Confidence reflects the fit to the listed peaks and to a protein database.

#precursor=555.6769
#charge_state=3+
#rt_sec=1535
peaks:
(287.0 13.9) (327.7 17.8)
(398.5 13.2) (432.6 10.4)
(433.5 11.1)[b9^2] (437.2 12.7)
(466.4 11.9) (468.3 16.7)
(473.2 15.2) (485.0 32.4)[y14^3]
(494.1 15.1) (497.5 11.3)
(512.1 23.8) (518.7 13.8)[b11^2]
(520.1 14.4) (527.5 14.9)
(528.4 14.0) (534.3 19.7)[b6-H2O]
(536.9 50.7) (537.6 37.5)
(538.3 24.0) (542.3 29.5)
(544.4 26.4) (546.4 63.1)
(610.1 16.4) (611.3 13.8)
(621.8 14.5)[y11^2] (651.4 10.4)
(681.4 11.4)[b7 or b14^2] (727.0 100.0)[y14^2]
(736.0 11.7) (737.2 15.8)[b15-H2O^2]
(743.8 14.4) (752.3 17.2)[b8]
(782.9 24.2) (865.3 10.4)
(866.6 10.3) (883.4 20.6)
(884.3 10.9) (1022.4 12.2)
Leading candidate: VIGPGKEAIVAVVKER
Estimated confidence: strong
Lower-ranked matches: none close
Modified residues: none
Chemical formula: C75H133N21O21
Monoisotopic mass: 1663.9985 Da
Source protein: Fructose-bisphosphate aldolase (C8U37_11733, A0A2T5IF45)
Position in protein: 260-275
Observed mass: 1664.009 Da
Order not shown by the fragments: V1-I2, G3-G5, K6-A8, V10-A11, V12-R16

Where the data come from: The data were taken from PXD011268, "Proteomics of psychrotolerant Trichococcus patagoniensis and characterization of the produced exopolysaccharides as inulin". This sample is of Trichococcus patagoniensis origin. Digested with trypsin. MS/MS on LTQ Orbitrap, fragmentation by CID. Fragment masses are of low resolution, good to about 0.5 m/z.